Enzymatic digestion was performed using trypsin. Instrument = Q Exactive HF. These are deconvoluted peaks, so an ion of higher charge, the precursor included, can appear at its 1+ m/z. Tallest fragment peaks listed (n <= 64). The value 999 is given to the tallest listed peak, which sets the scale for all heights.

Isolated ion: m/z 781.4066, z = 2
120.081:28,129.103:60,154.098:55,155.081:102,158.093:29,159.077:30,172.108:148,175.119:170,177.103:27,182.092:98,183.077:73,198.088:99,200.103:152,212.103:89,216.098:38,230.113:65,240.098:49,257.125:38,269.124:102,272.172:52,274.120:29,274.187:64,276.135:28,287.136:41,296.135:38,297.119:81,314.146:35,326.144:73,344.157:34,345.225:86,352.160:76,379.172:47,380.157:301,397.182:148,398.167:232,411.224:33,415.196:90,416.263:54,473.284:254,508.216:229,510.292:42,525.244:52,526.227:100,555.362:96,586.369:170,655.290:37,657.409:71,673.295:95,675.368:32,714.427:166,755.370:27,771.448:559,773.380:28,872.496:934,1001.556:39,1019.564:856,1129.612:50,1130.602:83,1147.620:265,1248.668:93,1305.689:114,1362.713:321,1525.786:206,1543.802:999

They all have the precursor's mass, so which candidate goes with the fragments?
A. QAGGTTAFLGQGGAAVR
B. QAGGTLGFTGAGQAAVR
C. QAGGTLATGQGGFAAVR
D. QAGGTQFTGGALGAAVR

(D)
Ion matches (b and y): 13 for A, 12 for B, 12 for C and 19 for D.

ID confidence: 0.99
Explained peaks: 120.081: F immonium; 158.093: y1-NH3; 159.077: internal-GT; 172.108: a2; 175.119: y1; 182.092: b2-H2O; 183.077: b2-NH3; 198.088: internal-GGT-H2O; 200.103: b2; 212.103: internal-TQ-H2O; 216.098: internal-GGT; 230.113: internal-TQ; 240.098: b3-NH3; 257.125: b3; 269.124: internal-GTQ-H2O; 274.187: y2; 276.135: internal-QF; 287.136: internal-GTQ; 296.135: b4-H2O; 297.119: b4-NH3; 314.146: b4; 344.157: internal-GGTQ; 345.225: y3; 397.182: b5-H2O; 398.167: b5-NH3; 415.196: b5; 416.263: y4; 473.284: y5; 525.244: b6-H2O; 526.227: b6-NH3; 586.369: y6; 657.409: y7; 673.295: b7-NH3; 714.427: y8; 771.448: y9; 872.496: y10; 1001.556: y11-H2O; 1019.564: y11; 1129.612: y12-H2O; 1130.602: y12-NH3; 1147.620: y12; 1248.668: y13; 1305.689: y14; 1362.713: y15